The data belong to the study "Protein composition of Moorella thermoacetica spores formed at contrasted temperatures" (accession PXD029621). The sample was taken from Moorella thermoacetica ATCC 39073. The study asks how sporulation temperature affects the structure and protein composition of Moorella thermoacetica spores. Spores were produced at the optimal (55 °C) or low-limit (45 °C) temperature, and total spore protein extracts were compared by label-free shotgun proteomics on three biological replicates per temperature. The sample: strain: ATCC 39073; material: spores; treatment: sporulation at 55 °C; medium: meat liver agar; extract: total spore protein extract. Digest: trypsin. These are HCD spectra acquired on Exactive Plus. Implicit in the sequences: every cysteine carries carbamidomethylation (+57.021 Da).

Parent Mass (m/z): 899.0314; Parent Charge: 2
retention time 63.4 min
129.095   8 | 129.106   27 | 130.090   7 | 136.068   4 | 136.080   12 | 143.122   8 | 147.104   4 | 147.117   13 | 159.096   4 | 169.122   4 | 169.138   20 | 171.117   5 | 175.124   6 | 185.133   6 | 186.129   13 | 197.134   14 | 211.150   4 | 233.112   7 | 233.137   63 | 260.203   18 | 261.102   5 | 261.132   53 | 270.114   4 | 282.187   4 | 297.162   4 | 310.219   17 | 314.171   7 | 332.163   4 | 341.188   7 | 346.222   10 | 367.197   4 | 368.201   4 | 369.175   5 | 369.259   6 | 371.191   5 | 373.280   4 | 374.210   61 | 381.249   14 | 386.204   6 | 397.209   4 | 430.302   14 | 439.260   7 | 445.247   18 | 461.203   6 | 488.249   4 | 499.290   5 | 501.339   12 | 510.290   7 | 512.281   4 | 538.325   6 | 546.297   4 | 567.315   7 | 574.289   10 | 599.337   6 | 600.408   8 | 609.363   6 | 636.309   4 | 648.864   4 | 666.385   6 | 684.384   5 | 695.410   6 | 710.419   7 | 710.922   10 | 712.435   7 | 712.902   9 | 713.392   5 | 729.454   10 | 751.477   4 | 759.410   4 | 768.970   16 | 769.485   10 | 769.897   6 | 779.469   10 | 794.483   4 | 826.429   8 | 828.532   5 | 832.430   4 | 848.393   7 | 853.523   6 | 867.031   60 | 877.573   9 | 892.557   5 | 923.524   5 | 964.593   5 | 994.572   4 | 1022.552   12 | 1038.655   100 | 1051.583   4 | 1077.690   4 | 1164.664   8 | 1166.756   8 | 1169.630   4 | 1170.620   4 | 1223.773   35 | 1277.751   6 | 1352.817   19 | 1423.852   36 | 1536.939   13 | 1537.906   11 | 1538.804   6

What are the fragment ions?
373.280 is y3, 430.302 is y4, 501.339 is y5, 600.408 is y6, 729.454 is y7, 1038.655 is y10, 1166.756 is y11, 1223.773 is y12, 1352.817 is y13, 1423.852 is y14, 712.435 is y14(2+), 1536.939 is y15, 768.970 is y15(2+), 374.210 is b3, 445.247 is b4, 574.289 is b5, 759.410 is b7, 599.337 is b11(2+), 648.864 is b12(2+), 684.384 is b13(2+), 712.902 is b14(2+), 381.249 is b4-64, 510.290 is b5-64, 567.315 is b6-64, 695.410 is b7-64, 1051.583 is b10-17, 546.297 is a5, 867.031 is p-64(2+), 314.171 is internal IAE, 371.191 is internal IAEG, 386.204 is internal AEGK, 538.325 is internal PLVEV, 609.363 is internal PLVEVA

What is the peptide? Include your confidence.
M(ox)IIAEGKPLVEVAGLIK 0.99